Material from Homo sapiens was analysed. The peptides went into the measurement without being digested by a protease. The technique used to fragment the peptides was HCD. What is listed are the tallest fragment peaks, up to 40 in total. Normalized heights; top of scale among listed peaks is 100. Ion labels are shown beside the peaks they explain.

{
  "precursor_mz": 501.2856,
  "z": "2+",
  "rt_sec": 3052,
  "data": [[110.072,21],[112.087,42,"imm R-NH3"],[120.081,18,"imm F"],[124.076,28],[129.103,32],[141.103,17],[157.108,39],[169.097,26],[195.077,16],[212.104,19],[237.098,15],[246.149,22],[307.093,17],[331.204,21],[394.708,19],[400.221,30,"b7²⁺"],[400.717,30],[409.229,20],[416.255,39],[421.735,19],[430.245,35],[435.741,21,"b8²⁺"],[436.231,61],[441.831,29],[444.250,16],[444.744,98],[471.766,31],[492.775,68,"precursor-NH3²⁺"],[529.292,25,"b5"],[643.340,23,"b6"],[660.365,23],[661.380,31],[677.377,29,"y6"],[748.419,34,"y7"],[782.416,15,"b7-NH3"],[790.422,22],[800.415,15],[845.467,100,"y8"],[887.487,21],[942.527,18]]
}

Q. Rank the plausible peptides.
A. RPAFGNRAL (confidence 0.99)

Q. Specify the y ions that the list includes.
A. y6, y7 and y8.